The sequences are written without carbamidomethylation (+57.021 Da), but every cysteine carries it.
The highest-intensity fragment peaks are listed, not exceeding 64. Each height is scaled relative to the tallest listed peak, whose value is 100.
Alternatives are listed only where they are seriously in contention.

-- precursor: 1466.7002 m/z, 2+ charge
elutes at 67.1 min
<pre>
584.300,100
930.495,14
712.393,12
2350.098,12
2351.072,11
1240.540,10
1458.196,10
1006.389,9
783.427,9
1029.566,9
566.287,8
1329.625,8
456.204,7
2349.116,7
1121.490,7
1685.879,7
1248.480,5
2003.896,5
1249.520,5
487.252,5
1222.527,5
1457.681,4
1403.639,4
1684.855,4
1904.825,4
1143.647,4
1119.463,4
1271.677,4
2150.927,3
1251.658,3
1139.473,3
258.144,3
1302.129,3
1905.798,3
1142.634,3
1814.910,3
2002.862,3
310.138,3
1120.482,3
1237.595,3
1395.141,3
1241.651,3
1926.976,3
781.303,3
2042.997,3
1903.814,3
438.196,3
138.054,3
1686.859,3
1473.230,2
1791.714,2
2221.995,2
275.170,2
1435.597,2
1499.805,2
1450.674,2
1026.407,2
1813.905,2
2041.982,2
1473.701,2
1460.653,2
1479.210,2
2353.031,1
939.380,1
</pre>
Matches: {"AMEEMNGKDLEGENIEIVFAKPPDQK": "90%"}
Modifications: none | Chemical formula: C126H202N32O44S2 | Calculated mass: 2931.3994 Da | Bonds covered: 12 of 25 | Organism: Homo sapiens
Fragment matches: 258.144 [y2-NH3] | 275.170 [y2] | 310.138 [internal PPD] | 438.196 [internal PPDQ] | 487.252 [y4] | 566.287 [y5-H2O] | 584.300 [y5] | 712.393 [y6] | 783.427 [y7] | 930.495 [y8] | 1006.389 [b9] | 1029.566 [y9] | 1119.463 [b10] | 1142.634 [y10] | 1143.647 [y10 13C] | 1271.677 [y11] | 1329.625 [b24(2+)] | 1457.681 [parent-H2O(2+)] | 1458.196 [parent-NH3(2+)] | 1684.855 [y15] | 1813.905 [y16] | 1814.910 [y16 13C] | 1903.814 [b17] | 1904.825 [b17 13C] | 1926.976 [y17] | 2002.862 [b18] | 2349.116 [b21]

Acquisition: Taxon: Homo sapiens. The sample: extract: whole proteome; method: triplex SILAC (light/medium/heavy), basic reversed-phase fractionation, Q Exactive; silac mix: light lenalidomide 1 uM, medium lenalidomide 10 uM, heavy DMSO; fraction: 22. The sample was digested using trypsin. The method of fragmentation was HCD.